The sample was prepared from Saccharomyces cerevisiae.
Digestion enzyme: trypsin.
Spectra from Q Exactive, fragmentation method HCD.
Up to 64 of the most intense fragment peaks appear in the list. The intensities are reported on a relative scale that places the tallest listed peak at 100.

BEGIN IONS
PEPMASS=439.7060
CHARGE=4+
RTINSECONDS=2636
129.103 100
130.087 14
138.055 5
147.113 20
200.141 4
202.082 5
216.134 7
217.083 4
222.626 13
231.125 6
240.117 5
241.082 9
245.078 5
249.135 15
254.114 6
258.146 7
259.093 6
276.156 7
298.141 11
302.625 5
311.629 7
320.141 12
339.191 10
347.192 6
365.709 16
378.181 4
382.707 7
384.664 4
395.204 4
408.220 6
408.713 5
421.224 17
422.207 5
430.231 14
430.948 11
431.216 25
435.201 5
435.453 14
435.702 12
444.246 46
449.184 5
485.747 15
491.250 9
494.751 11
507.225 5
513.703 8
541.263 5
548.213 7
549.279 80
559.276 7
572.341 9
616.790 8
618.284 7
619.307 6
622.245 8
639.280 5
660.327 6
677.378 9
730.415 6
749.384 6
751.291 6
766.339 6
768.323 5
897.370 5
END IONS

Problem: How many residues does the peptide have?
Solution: The peptide has 15 residues.

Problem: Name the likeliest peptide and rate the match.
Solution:
#1 KHEEDEEESAKPAEK (confidence 99%)

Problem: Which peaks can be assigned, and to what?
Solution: {"129.103": "y1-H2O", "130.087": "y1-NH3", "147.113": "y1", "200.141": "internal-AK", "217.083": "internal-ES", "222.626": "y4++", "241.082": "internal-EE-H2O", "245.078": "internal-ED", "249.135": "b2-NH3", "254.114": "b4-NH3++", "258.146": "y2-H2O", "259.093": "internal-EE", "276.156": "y2", "298.141": "internal-PAE", "311.629": "b5-NH3++", "320.141": "b5++", "347.192": "y3", "365.709": "y7++", "378.181": "b3-NH3", "384.664": "b6++", "395.204": "b3", "421.224": "y8-H2O++", "430.231": "y8++", "435.201": "precursor-H2O++++", "435.453": "precursor-NH3++++", "435.702": "precursor-NH3++++ 13C", "444.246": "y4", "449.184": "b7++", "485.747": "y9-H2O++", "494.751": "y9++", "507.225": "b4-NH3", "513.703": "b8++", "548.213": "b9-H2O++", "559.276": "y10++", "572.341": "y5", "616.790": "y11++", "622.245": "b5-NH3", "639.280": "b5", "730.415": "y7", "751.291": "b6-NH3", "768.323": "b6", "897.370": "b7"}